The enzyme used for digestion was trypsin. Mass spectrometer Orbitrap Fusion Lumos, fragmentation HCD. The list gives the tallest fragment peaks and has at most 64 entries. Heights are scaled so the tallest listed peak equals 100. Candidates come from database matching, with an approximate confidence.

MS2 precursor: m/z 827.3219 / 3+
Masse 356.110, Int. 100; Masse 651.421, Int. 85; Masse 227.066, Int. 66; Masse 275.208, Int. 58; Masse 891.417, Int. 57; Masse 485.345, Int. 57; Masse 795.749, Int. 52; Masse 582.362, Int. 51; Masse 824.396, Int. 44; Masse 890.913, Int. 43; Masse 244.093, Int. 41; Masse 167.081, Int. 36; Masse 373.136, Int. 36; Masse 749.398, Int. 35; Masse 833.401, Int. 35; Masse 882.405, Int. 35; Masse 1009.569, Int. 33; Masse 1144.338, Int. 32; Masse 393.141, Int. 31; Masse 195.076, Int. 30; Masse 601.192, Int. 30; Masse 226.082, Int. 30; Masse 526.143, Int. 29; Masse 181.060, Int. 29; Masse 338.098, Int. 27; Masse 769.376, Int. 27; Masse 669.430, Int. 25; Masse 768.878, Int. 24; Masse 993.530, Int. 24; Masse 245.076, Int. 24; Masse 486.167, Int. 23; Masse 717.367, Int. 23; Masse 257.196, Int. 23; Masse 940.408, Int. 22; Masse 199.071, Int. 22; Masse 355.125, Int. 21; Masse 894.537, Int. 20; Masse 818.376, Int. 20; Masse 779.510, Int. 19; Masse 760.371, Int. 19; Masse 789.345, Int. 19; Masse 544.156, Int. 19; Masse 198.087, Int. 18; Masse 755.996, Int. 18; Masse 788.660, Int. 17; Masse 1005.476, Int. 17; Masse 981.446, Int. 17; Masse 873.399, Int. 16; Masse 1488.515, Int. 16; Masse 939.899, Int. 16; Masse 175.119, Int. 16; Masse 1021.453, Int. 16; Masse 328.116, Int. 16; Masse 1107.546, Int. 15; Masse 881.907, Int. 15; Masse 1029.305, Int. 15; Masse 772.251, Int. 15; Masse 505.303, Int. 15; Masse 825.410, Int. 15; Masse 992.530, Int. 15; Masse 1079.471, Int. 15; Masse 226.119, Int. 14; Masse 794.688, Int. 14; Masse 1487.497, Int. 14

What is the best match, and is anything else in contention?
QDEMDES(+79.97)DDDLDDKPS(+79.97)PIKK
Probability correct: 99%
Runners-up: none in contention

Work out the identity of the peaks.
y2 = 275.21, y4 = 485.35, y6 = 749.40, y9 = 1107.55, b2 = 244.09, b3 = 373.14, y2-H2O = 257.20, y6-H3PO4 = 651.42, y7-H3PO4 = 779.51, y8-H3PO4 = 894.54, y9-H3PO4 = 1009.57, y16-H3PO4++ = 939.90, b2-H2O = 226.08, b2-NH3 = 227.07, b3-H2O = 355.13, b3-NH3 = 356.11, b4-H2O = 486.17, b5-H2O = 601.19, int DE = 245.08, y16-H3PO4++ 13C = 940.41

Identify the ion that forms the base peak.
Peak m/z 356.110 -> b3-NH3: the first 3 residues (QDE), charge 1+ after loss of ammonia.

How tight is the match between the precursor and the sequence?
The computed m/z is 827.3202; the error is therefore +2.1 ppm.